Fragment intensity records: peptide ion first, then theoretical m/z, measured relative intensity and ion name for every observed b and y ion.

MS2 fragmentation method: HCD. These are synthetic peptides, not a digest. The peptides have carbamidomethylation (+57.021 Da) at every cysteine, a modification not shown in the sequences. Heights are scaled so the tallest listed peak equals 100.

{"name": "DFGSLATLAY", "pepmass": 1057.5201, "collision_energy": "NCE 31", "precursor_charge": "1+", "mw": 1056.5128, "peaks": [[182.081, 10, "y1"], [253.118, 31, "y2"], [263.103, 58, "b2"], [320.124, 58, "b3"], [407.156, 100, "b4"], [520.240, 59, "b5"], [591.277, 78, "b6"], [692.325, 54, "b7"], [805.409, 24, "b8"], [876.446, 12, "b9"]]}

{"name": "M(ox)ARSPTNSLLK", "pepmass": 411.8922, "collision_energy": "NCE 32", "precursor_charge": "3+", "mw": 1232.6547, "peaks": [[147.113, 100, "y1"], [219.080, 2, "b2"], [230.660, 3, "y4(2+)"], [231.610, 6, "b4(2+)"], [260.197, 76, "y2"], [280.136, 11, "b5(2+)"], [287.682, 1, "y5(2+)"], [330.660, 3, "b6(2+)"], [373.281, 21, "y3"], [375.181, 4, "b3"], [386.732, 3, "y7(2+)"], [387.682, 3, "b7(2+)"], [431.198, 3, "b8(2+)"], [460.313, 49, "y4"], [462.213, 36, "b4"], [508.298, 7, "y9(2+)"], [543.817, 23, "y10(2+)"], [559.266, 1, "b5"], [574.356, 59, "y5"], [660.313, 12, "b6"], [675.404, 18, "y6"], [772.456, 6, "y7"], [774.356, 5, "b7"], [859.488, 3, "y8"], [861.388, 6, "b8"], [974.472, 1, "b9"]]}

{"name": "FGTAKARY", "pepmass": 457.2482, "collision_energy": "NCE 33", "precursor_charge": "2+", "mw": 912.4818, "peaks": [[182.081, 4, "y1"], [205.097, 45, "b2"], [269.161, 9, "y4(2+)"], [304.679, 24, "y5(2+)"], [306.145, 20, "b3"], [338.182, 9, "y2"], [355.203, 52, "y6(2+)"], [366.711, 28, "b7(2+)"], [377.182, 2, "b4"], [383.714, 100, "y7(2+)"], [409.219, 58, "y3"], [537.314, 80, "y4"], [608.352, 82, "y5"], [709.399, 45, "y6"], [766.421, 66, "y7"]]}

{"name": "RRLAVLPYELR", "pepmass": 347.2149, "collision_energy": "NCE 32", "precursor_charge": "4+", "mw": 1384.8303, "peaks": [[157.108, 2, "b2(2+)"], [175.119, 33, "y1"], [249.169, 15, "b4(2+)"], [288.203, 42, "y2"], [298.703, 53, "b5(2+)"], [355.245, 100, "b6(2+)"], [403.772, 10, "b7(2+)"], [417.246, 38, "y3"], [485.303, 3, "b8(2+)"], [497.331, 4, "b4"], [580.309, 18, "y4"], [596.399, 18, "b5"], [677.362, 5, "y5"], [709.483, 3, "b6"]]}

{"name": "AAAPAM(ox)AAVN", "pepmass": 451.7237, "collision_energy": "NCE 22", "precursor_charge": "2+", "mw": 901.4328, "peaks": [[133.061, 100, "y1"], [143.081, 13, "b2"], [214.119, 13, "b3"], [232.129, 22, "y2"], [303.166, 2, "y3"], [311.171, 1, "b4"], [374.203, 5, "y4"], [382.208, 2, "b5"], [521.239, 1, "y5"], [529.244, 13, "b6"], [600.281, 17, "b7"], [671.318, 39, "b8"], [689.329, 16, "y7"], [760.366, 3, "y8"], [770.387, 38, "b9"]]}

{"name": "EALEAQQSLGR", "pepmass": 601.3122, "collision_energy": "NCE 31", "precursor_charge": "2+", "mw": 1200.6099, "peaks": [[175.119, 4, "y1"], [201.087, 36, "b2"], [232.140, 21, "y2"], [314.171, 21, "b3"], [345.224, 8, "y3"], [432.257, 32, "y4"], [443.214, 6, "b4"], [501.272, 9, "y9(2+)"], [560.315, 37, "y5"], [688.374, 53, "y6"], [759.411, 100, "y7"], [888.453, 76, "y8"], [1001.537, 22, "y9"]]}

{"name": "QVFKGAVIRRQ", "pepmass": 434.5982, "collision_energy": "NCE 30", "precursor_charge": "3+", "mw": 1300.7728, "peaks": [[147.076, 9, "y1"], [228.134, 5, "b2"], [336.219, 3, "y5(2+)"], [371.738, 2, "y6(2+)"], [400.248, 47, "y7(2+)"], [464.296, 36, "y8(2+)"], [537.830, 100, "y9(2+)"], [587.364, 15, "y10(2+)"]]}

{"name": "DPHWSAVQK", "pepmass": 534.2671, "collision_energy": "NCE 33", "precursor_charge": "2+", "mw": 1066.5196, "peaks": [[147.113, 36, "y1"], [213.087, 5, "b2"], [275.171, 11, "y2"], [350.146, 15, "b3"], [428.227, 100, "y7(2+)"], [476.754, 60, "y8(2+)"], [532.309, 33, "y5"], [694.294, 8, "b6"], [718.388, 76, "y6"], [793.363, 9, "b7"], [855.447, 16, "y7"]]}

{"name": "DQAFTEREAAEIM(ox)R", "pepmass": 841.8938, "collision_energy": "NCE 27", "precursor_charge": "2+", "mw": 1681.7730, "peaks": [[175.119, 15, "y1"], [244.093, 9, "b2"], [315.130, 10, "b3"], [322.154, 2, "y2"], [435.238, 10, "y3"], [462.198, 2, "b4"], [496.253, 10, "y8(2+)"], [564.281, 2, "y4"], [624.778, 1, "b11(2+)"], [706.355, 4, "y6"], [720.351, 3, "y12(2+)"], [784.380, 100, "y13(2+)"], [835.398, 3, "y7"], [848.390, 2, "b7"], [977.432, 3, "b8"], [1048.469, 2, "b9"], [1119.506, 3, "b10"], [1248.549, 11, "b11"]]}

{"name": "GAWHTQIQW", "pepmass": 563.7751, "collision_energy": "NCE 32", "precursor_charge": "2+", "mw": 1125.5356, "peaks": [[129.066, 7, "b2"], [205.097, 100, "y1"], [315.145, 33, "b3"], [333.156, 10, "y2"], [341.159, 7, "b6(2+)"], [397.701, 7, "b7(2+)"], [452.204, 16, "b4"], [553.252, 19, "b5"], [681.310, 66, "b6"], [794.394, 46, "b7"], [922.453, 26, "b8"]]}

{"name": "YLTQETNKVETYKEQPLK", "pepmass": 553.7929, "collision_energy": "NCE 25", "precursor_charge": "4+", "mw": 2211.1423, "peaks": [[147.113, 1, "y1"], [277.155, 13, "b2"], [503.782, 1, "y8(2+)"], [568.303, 1, "y9(2+)"], [569.637, 1, "y14(3+)"], [612.323, 4, "y15(3+)"], [617.838, 1, "y10(2+)"], [646.006, 100, "y16(3+)"], [683.700, 20, "y17(3+)"], [789.430, 1, "y13(2+)"], [853.952, 4, "y14(2+)"]]}

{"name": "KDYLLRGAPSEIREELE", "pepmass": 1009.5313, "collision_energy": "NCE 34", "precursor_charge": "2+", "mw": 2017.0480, "peaks": [[148.060, 3, "y1"], [244.129, 6, "b2"], [261.145, 5, "y2"], [407.193, 5, "b3"], [520.277, 5, "b4"], [615.828, 5, "b11(2+)"], [633.361, 4, "b5"], [672.370, 2, "b12(2+)"], [675.331, 3, "y5"], [693.355, 4, "y12(2+)"], [749.897, 3, "y13(2+)"], [750.420, 10, "b13(2+)"], [788.415, 31, "y6"], [806.439, 6, "y14(2+)"], [814.941, 6, "b14(2+)"], [846.483, 2, "b7"], [879.463, 22, "b15(2+)"], [887.970, 100, "y15(2+)"], [917.520, 7, "b8"], [936.005, 5, "b16(2+)"], [1004.490, 1, "y8"], [1101.542, 16, "y9"], [1172.579, 4, "y10"], [1229.601, 16, "y11"], [1230.648, 19, "b11"], [1343.732, 2, "b12"]]}

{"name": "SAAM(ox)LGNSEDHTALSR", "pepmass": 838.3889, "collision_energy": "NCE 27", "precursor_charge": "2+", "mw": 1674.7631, "peaks": [[159.076, 6, "b2"], [175.119, 10, "y1"], [230.114, 21, "b3"], [262.151, 25, "y2"], [375.235, 16, "y3"], [377.149, 44, "b4"], [446.272, 18, "y4"], [490.233, 23, "b5"], [547.320, 15, "y5"], [593.776, 10, "y11(2+)"], [650.318, 26, "y12(2+)"], [661.297, 4, "b7"], [684.379, 22, "y6"], [723.836, 41, "y13(2+)"], [751.333, 3, "b15(2+)"], [759.354, 58, "y14(2+)"], [794.873, 7, "y15(2+)"], [799.406, 16, "y7"], [877.372, 2, "b9"], [928.448, 18, "y8"], [992.399, 5, "b10"], [1015.480, 33, "y9"], [1129.523, 35, "y10"], [1186.545, 100, "y11"], [1230.505, 12, "b12"], [1299.629, 42, "y12"], [1301.543, 9, "b13"], [1414.627, 11, "b14"], [1501.659, 4, "b15"]]}